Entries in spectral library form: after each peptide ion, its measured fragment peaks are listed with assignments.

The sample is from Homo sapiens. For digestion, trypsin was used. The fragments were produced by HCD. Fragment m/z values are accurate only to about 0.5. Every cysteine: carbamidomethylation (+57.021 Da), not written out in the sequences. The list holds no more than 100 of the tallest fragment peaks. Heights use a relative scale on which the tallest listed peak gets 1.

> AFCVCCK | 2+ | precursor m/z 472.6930
mz:201.20; ab:0.02; ion:b2-H2O
mz:204.12; ab:0.02
mz:210.15; ab:0.02
mz:213.13; ab:0.04
mz:214.18; ab:0.01
mz:215.18; ab:0.11
mz:216.15; ab:0.02
mz:217.11; ab:0.02
mz:219.13; ab:0.14; ion:b2
mz:219.62; ab:0.02
mz:225.18; ab:0.02
mz:226.13; ab:0.02
mz:230.11; ab:0.02
mz:232.18; ab:0.26
mz:233.22; ab:0.02
mz:236.06; ab:0.03
mz:238.09; ab:0.01
mz:243.15; ab:0.03
mz:244.13; ab:0.05
mz:258.13; ab:0.02
mz:260.10; ab:0.20
mz:262.09; ab:0.04
mz:265.08; ab:0.01
mz:268.16; ab:0.02
mz:271.17; ab:0.02
mz:272.20; ab:0.02
mz:276.10; ab:0.03
mz:277.15; ab:0.03
mz:280.14; ab:0.03
mz:288.12; ab:0.09
mz:289.17; ab:0.08
mz:290.09; ab:0.04
mz:291.07; ab:0.03
mz:293.18; ab:0.04
mz:307.17; ab:0.45; ion:y2
mz:307.69; ab:0.02
mz:308.23; ab:0.07
mz:311.20; ab:0.02
mz:312.21; ab:0.02
mz:316.10; ab:0.02
mz:317.23; ab:0.02
mz:321.08; ab:0.12
mz:326.14; ab:0.01
mz:329.18; ab:0.07
mz:336.15; ab:0.02
mz:339.14; ab:0.02
mz:341.24; ab:0.02
mz:351.09; ab:0.02
mz:354.67; ab:0.03
mz:357.07; ab:0.04
mz:358.09; ab:0.01
mz:359.12; ab:0.02
mz:376.19; ab:0.05
mz:377.25; ab:0.05
mz:379.20; ab:0.08; ion:b3
mz:385.21; ab:0.02
mz:386.28; ab:0.03
mz:387.20; ab:0.02
mz:388.35; ab:0.01
mz:392.22; ab:0.04
mz:402.13; ab:0.02
mz:403.14; ab:0.02
mz:420.19; ab:0.22
mz:437.22; ab:0.06; ion:y6 2+
mz:440.29; ab:0.02
mz:449.24; ab:0.11; ion:y3-H2O
mz:450.18; ab:0.09
mz:454.26; ab:0.02
mz:456.22; ab:0.02
mz:458.29; ab:0.02
mz:467.21; ab:0.87; ion:y3
mz:468.13; ab:0.05; ion:y3 isotope
mz:477.20; ab:0.02
mz:489.15; ab:0.04
mz:490.38; ab:0.03
mz:513.21; ab:0.02
mz:514.26; ab:0.02
mz:552.18; ab:0.03
mz:566.29; ab:0.44; ion:y4
mz:567.11; ab:0.01; ion:y4 isotope
mz:567.49; ab:0.01
mz:580.24; ab:0.03
mz:591.38; ab:0.02
mz:605.24; ab:0.01
mz:619.41; ab:0.02
mz:631.37; ab:0.01
mz:635.30; ab:0.06
mz:663.43; ab:0.01
mz:691.33; ab:0.02
mz:702.34; ab:0.03
mz:708.29; ab:0.04; ion:y5-H2O
mz:709.29; ab:0.11; ion:y5-NH3
mz:716.36; ab:0.02
mz:726.31; ab:1.00; ion:y5
mz:727.03; ab:0.02
mz:727.43; ab:0.02
mz:733.40; ab:0.11
mz:760.38; ab:0.02
mz:846.54; ab:0.03
mz:873.37; ab:0.06; ion:y6
Conf.: 99%

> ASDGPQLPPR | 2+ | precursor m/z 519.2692
mz:204.14; ab:0.04
mz:210.03; ab:0.04
mz:212.10; ab:0.05
mz:213.19; ab:0.02
mz:221.15; ab:0.04
mz:223.03; ab:0.02
mz:224.09; ab:0.03
mz:225.11; ab:0.03
mz:226.16; ab:0.11
mz:240.24; ab:0.02
mz:242.16; ab:0.03
mz:243.29; ab:0.02
mz:244.09; ab:0.03
mz:248.21; ab:0.02
mz:252.08; ab:0.02
mz:254.14; ab:0.02
mz:255.15; ab:0.03; ion:y2-NH3
mz:256.13; ab:0.05; ion:b3-H2O
mz:260.18; ab:0.03
mz:271.93; ab:0.02
mz:272.24; ab:0.06; ion:y2
mz:274.12; ab:0.03; ion:b3
mz:281.13; ab:0.14
mz:283.11; ab:0.06
mz:288.19; ab:0.02
mz:299.04; ab:0.13
mz:300.19; ab:0.03
mz:308.10; ab:0.02
mz:308.98; ab:0.02
mz:311.16; ab:0.02
mz:313.18; ab:0.02; ion:b4-H2O
mz:320.08; ab:0.02
mz:327.08; ab:0.02
mz:331.18; ab:0.03; ion:b4
mz:333.23; ab:0.03
mz:334.18; ab:0.04
mz:339.15; ab:0.06
mz:341.10; ab:0.04
mz:345.08; ab:0.04
mz:345.67; ab:0.02
mz:346.06; ab:0.03
mz:351.22; ab:0.07; ion:y3-H2O
mz:352.15; ab:0.05
mz:354.09; ab:0.04
mz:354.41; ab:0.06
mz:355.19; ab:0.02
mz:359.01; ab:0.02
mz:368.30; ab:0.04
mz:369.24; ab:1.00; ion:y3
mz:370.19; ab:0.05; ion:y3 isotope
mz:376.12; ab:0.02
mz:379.13; ab:0.02
mz:380.17; ab:0.03
mz:396.28; ab:0.02
mz:398.24; ab:0.05
mz:401.15; ab:0.02
mz:415.07; ab:0.05
mz:422.06; ab:0.02
mz:427.13; ab:0.03
mz:428.21; ab:0.02
mz:448.19; ab:0.03
mz:450.02; ab:0.02
mz:450.39; ab:0.02
mz:459.21; ab:0.02
mz:462.16; ab:0.02
mz:467.27; ab:0.03
mz:476.31; ab:0.03
mz:477.11; ab:0.02
mz:482.33; ab:0.32; ion:y4
mz:483.06; ab:0.02
mz:485.16; ab:0.02
mz:493.00; ab:0.02
mz:497.32; ab:0.02
mz:501.26; ab:0.05
mz:502.17; ab:0.04
mz:505.20; ab:0.02
mz:506.21; ab:0.02
mz:511.30; ab:0.04
mz:523.23; ab:0.02
mz:538.31; ab:0.03; ion:b6-H2O
mz:541.34; ab:0.02
mz:542.17; ab:0.02
mz:556.24; ab:0.03; ion:b6
mz:593.38; ab:0.05; ion:y5-NH3
mz:606.32; ab:0.02
mz:610.47; ab:0.11; ion:y5
mz:612.41; ab:0.02
mz:641.35; ab:0.03
mz:651.29; ab:0.02
mz:707.45; ab:0.21; ion:y6
mz:708.05; ab:0.02
mz:708.43; ab:0.02
mz:714.39; ab:0.02
mz:764.52; ab:0.29; ion:y7
mz:861.58; ab:0.02; ion:y8-H2O
mz:869.49; ab:0.02
mz:879.51; ab:0.17; ion:y8
mz:880.29; ab:0.02
mz:948.58; ab:0.02
mz:966.50; ab:0.02; ion:y9
Conf.: 90%

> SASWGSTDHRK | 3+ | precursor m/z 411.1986
mz:200.22; ab:0.10
mz:201.09; ab:0.08
mz:202.06; ab:0.05
mz:211.13; ab:0.10
mz:212.04; ab:0.07
mz:213.17; ab:0.08
mz:214.14; ab:0.17
mz:215.11; ab:0.05
mz:218.23; ab:0.06
mz:220.73; ab:0.08; ion:y3 2+
mz:221.09; ab:0.11
mz:225.22; ab:0.06
mz:226.11; ab:0.04
mz:227.13; ab:0.06
mz:228.12; ab:0.11; ion:b3-H2O
mz:229.15; ab:0.06
mz:230.20; ab:0.34
mz:234.08; ab:0.12
mz:235.08; ab:0.09
mz:236.10; ab:0.13
mz:237.13; ab:0.05
mz:239.16; ab:0.08
mz:246.15; ab:0.90; ion:b3
mz:246.57; ab:0.06
mz:247.12; ab:0.11
mz:252.16; ab:0.05
mz:256.13; ab:0.11
mz:259.20; ab:0.05
mz:264.12; ab:0.04
mz:274.13; ab:0.32
mz:277.21; ab:0.05
mz:285.29; ab:0.05
mz:286.24; ab:0.05
mz:289.18; ab:0.09
mz:290.13; ab:0.17
mz:294.15; ab:0.07
mz:296.23; ab:0.07
mz:298.30; ab:0.04
mz:303.24; ab:0.16; ion:y2
mz:304.10; ab:0.08
mz:306.19; ab:0.06
mz:307.18; ab:0.09
mz:312.11; ab:0.29
mz:323.14; ab:0.08
mz:327.19; ab:0.08
mz:328.84; ab:0.04
mz:331.13; ab:0.08
mz:334.17; ab:0.09
mz:345.58; ab:0.05
mz:351.07; ab:0.04
mz:352.18; ab:0.22
mz:354.84; ab:0.05
mz:357.32; ab:0.04
mz:361.28; ab:0.04
mz:367.21; ab:0.11
mz:380.15; ab:0.06
mz:386.13; ab:0.05
mz:393.19; ab:0.11
mz:400.27; ab:0.07
mz:400.70; ab:0.12; ion:y7 2+
mz:401.28; ab:0.08
mz:403.34; ab:0.07
mz:421.40; ab:0.08
mz:422.23; ab:0.09
mz:440.24; ab:1.00; ion:y3
mz:441.34; ab:0.16; ion:y3 isotope
mz:465.40; ab:0.05
mz:468.44; ab:0.06
mz:471.12; ab:0.07
mz:476.85; ab:0.05
mz:485.29; ab:0.07
mz:493.61; ab:0.05
mz:498.30; ab:0.05
mz:509.26; ab:0.05
mz:528.37; ab:0.07
mz:529.20; ab:0.07
mz:530.30; ab:0.04
mz:537.27; ab:0.11; ion:y9 2+ or y4-H2O
mz:555.39; ab:0.11; ion:y4
mz:563.26; ab:0.05
mz:564.29; ab:0.05
mz:575.36; ab:0.05
mz:580.32; ab:0.08
mz:581.26; ab:0.24
mz:593.41; ab:0.11
mz:594.37; ab:0.06
mz:633.39; ab:0.05
mz:638.26; ab:0.08
mz:639.24; ab:0.05
mz:654.39; ab:0.11
mz:656.50; ab:0.20; ion:y5
mz:672.41; ab:0.27
mz:694.45; ab:0.16
mz:708.30; ab:0.04
mz:743.46; ab:0.20; ion:y6
mz:744.50; ab:0.05; ion:y6 isotope
mz:782.40; ab:0.16
mz:783.48; ab:0.19
mz:800.46; ab:0.99; ion:y7
mz:801.47; ab:0.38; ion:y7 isotope
Conf.: 99%

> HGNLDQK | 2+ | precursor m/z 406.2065
mz:200.19; ab:0.02
mz:201.13; ab:0.03
mz:203.08; ab:0.06
mz:204.14; ab:0.10
mz:206.12; ab:0.04
mz:207.11; ab:0.03
mz:210.03; ab:0.13
mz:211.12; ab:0.06
mz:212.06; ab:0.23
mz:213.10; ab:0.16
mz:222.16; ab:0.10
mz:223.08; ab:0.02
mz:227.22; ab:0.03
mz:228.25; ab:0.05
mz:229.16; ab:0.05
mz:231.13; ab:0.06
mz:232.06; ab:0.05
mz:234.11; ab:0.02
mz:235.20; ab:0.04
mz:239.20; ab:0.21
mz:240.22; ab:0.34
mz:241.12; ab:0.04
mz:244.00; ab:0.03
mz:246.09; ab:0.03
mz:249.21; ab:0.02
mz:250.11; ab:0.02
mz:252.11; ab:0.03
mz:253.18; ab:0.10
mz:257.17; ab:0.59; ion:y2-H2O
mz:257.71; ab:0.02
mz:258.19; ab:0.93; ion:y2-NH3
mz:259.06; ab:0.03
mz:262.14; ab:0.04
mz:264.49; ab:0.02
mz:268.19; ab:0.05
mz:273.03; ab:0.03
mz:274.07; ab:0.07
mz:275.17; ab:0.27; ion:y2
mz:277.22; ab:0.02
mz:281.27; ab:0.03
mz:285.15; ab:0.09
mz:287.19; ab:0.04
mz:290.11; ab:0.04
mz:291.13; ab:0.42; ion:b3-H2O
mz:292.05; ab:1.00; ion:b3-NH3
mz:292.66; ab:0.03
mz:308.14; ab:0.03
mz:309.18; ab:0.41; ion:b3
mz:310.19; ab:0.04
mz:311.14; ab:0.03
mz:319.05; ab:0.02
mz:320.05; ab:0.03
mz:327.35; ab:0.03
mz:337.13; ab:0.09
mz:343.14; ab:0.02
mz:355.10; ab:0.04
mz:359.20; ab:0.02
mz:371.24; ab:0.04
mz:373.25; ab:0.03
mz:383.23; ab:0.04
mz:388.11; ab:0.04
mz:388.65; ab:0.02
mz:389.17; ab:0.07
mz:390.17; ab:0.10; ion:y3
mz:394.21; ab:0.14; ion:a4
mz:400.29; ab:0.08
mz:404.15; ab:0.03
mz:412.11; ab:0.03
mz:420.16; ab:0.02
mz:422.24; ab:0.38; ion:b4
mz:422.89; ab:0.04
mz:423.26; ab:0.03
mz:424.09; ab:0.03
mz:430.26; ab:0.02
mz:439.22; ab:0.03
mz:447.32; ab:0.02
mz:465.27; ab:0.03
mz:491.30; ab:0.02
mz:492.13; ab:0.03
mz:502.32; ab:0.02
mz:503.33; ab:0.03; ion:y4
mz:509.19; ab:0.02
mz:519.27; ab:0.13; ion:b5-H2O
mz:520.21; ab:0.10
mz:531.27; ab:0.06
mz:536.21; ab:0.03
mz:537.26; ab:0.79; ion:b5
mz:538.14; ab:0.06; ion:b5 isotope
mz:538.55; ab:0.03
mz:554.29; ab:0.13
mz:559.28; ab:0.10
mz:617.32; ab:0.03; ion:y5
mz:620.40; ab:0.02
mz:637.33; ab:0.03
mz:647.37; ab:0.03
mz:648.38; ab:0.02
mz:657.37; ab:0.06
mz:665.33; ab:0.07; ion:b6
mz:666.32; ab:0.05
mz:674.43; ab:0.18; ion:y6
Conf.: 99%

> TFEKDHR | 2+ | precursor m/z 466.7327
mz:201.19; ab:0.10
mz:202.11; ab:0.04
mz:203.19; ab:0.04
mz:211.24; ab:0.04
mz:212.25; ab:0.04
mz:218.11; ab:0.03
mz:221.14; ab:0.93; ion:a2
mz:222.12; ab:0.03
mz:226.17; ab:0.04
mz:228.16; ab:0.04
mz:229.15; ab:0.06
mz:230.18; ab:0.03
mz:238.10; ab:0.28
mz:239.19; ab:0.04
mz:240.22; ab:0.11
mz:243.22; ab:0.03
mz:244.16; ab:0.04
mz:249.16; ab:0.18; ion:b2
mz:252.06; ab:0.05
mz:253.13; ab:0.05
mz:254.11; ab:0.04
mz:255.15; ab:0.04
mz:256.10; ab:0.16
mz:257.08; ab:0.03
mz:258.15; ab:0.03
mz:270.04; ab:0.05
mz:274.09; ab:0.03
mz:277.18; ab:0.06
mz:278.15; ab:0.03
mz:282.19; ab:0.03
mz:283.20; ab:0.06
mz:286.23; ab:0.03
mz:294.20; ab:0.08; ion:y2-H2O
mz:295.18; ab:0.05
mz:300.23; ab:0.03
mz:301.10; ab:0.03
mz:303.23; ab:0.15
mz:304.26; ab:0.08
mz:312.26; ab:1.00; ion:y2
mz:313.30; ab:0.03
mz:315.15; ab:0.03
mz:316.20; ab:0.02
mz:327.17; ab:0.04
mz:328.10; ab:0.02
mz:329.13; ab:0.02
mz:333.73; ab:0.06
mz:355.16; ab:0.03
mz:358.29; ab:0.02
mz:361.28; ab:0.03
mz:366.20; ab:0.02
mz:366.68; ab:0.04
mz:367.23; ab:0.03
mz:369.24; ab:0.02
mz:370.30; ab:0.03
mz:373.18; ab:0.05
mz:378.22; ab:0.02; ion:b3
mz:395.23; ab:0.03
mz:396.20; ab:0.03
mz:412.27; ab:0.02
mz:413.28; ab:0.03
mz:415.32; ab:0.03
mz:416.40; ab:0.05
mz:427.33; ab:0.09; ion:y3
mz:429.24; ab:0.03
mz:430.22; ab:0.02
mz:432.27; ab:0.08
mz:433.32; ab:0.09
mz:434.24; ab:0.04
mz:449.15; ab:0.03
mz:503.37; ab:0.09
mz:504.38; ab:0.10
mz:520.33; ab:0.04
mz:537.31; ab:0.02; ion:y4-H2O
mz:555.36; ab:0.19; ion:y4
mz:577.34; ab:0.03
mz:600.39; ab:0.04
mz:601.38; ab:0.07
mz:603.39; ab:0.03; ion:b5-H2O
mz:617.41; ab:0.09
mz:618.42; ab:0.16
mz:621.37; ab:0.07; ion:b5
mz:629.41; ab:0.02
mz:660.37; ab:0.02
mz:662.49; ab:0.02
mz:666.37; ab:0.08; ion:y5-H2O
mz:667.35; ab:0.03
mz:684.42; ab:0.38; ion:y5
mz:685.39; ab:0.03; ion:y5 isotope
mz:690.44; ab:0.02
mz:697.40; ab:0.03
mz:698.38; ab:0.06
mz:714.43; ab:0.11
mz:715.44; ab:0.32
mz:731.46; ab:0.24
mz:732.09; ab:0.03
mz:732.48; ab:0.82
mz:733.48; ab:0.05
mz:743.42; ab:0.04
mz:831.44; ab:0.04; ion:y6
mz:856.55; ab:0.04
Conf.: 90%